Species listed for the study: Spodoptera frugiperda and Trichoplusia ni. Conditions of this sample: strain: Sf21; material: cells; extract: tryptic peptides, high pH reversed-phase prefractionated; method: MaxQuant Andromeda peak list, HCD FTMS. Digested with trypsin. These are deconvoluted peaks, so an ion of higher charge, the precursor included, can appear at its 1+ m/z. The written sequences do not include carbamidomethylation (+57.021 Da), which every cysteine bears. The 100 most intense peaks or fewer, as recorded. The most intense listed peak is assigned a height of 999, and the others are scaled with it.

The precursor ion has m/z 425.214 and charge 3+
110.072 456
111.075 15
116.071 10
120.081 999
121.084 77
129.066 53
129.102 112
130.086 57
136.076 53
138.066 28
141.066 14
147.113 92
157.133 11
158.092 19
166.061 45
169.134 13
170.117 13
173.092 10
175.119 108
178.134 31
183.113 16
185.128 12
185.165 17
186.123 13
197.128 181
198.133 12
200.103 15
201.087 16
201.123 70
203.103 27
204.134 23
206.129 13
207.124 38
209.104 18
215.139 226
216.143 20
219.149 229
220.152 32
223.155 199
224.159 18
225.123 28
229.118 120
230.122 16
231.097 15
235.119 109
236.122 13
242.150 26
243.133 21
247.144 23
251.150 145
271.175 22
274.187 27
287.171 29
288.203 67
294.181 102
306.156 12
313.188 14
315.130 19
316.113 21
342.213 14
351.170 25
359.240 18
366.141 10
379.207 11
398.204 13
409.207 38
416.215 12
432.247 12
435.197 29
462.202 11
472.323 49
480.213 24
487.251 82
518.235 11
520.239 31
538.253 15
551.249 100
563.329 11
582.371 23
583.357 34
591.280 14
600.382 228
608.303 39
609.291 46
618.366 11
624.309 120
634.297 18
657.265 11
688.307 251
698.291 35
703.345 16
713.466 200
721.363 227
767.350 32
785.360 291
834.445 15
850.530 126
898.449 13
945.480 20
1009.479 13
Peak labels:
ion	m/z
y1	147.113
y2	204.134
y3	351.170
y4	480.213
y5	551.249
y6	688.307
y7	785.360
y8	898.449
b2	247.144
y1-18	129.102
y1-17	130.086
y2-18	186.123
y3-64	287.171
y4-64	416.215
y4-18	462.202
y5-64	487.251
y6-64	624.309
y7-64	721.363
y7-18	767.350
y8-64	834.445
y9-18	1009.479
a2	219.149
internal-AE-28	173.092
internal-AE	201.087
internal-VE-28	201.123
internal-PH-28	207.124
internal-HA	209.104
internal-EL-28	215.139
internal-EL-18	225.123
internal-VE	229.118
internal-PH	235.119
internal-EL	243.133
internal-PHA	306.156
internal-PHAE	435.197
H immonium	110.072
F immonium	120.081
H immonium iso1	111.075
F immonium iso1	121.084
internal-EL-28 iso1	216.143
a2 iso1	220.152
internal-VE iso1	230.122
internal-PH iso1	236.122
Leading candidate: FVELPHAEM[Oxidation]GK
Probability correct: 99%
Also possible: none found
Mods: oxidation on M9
Formula: C57H88N14O17S
Theoretical neutral mass: 1272.6173 Da
Intensity explained: 63%
Cleavages seen: 9 of 10
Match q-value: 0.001
Precursor neutral mass: 1272.620 Da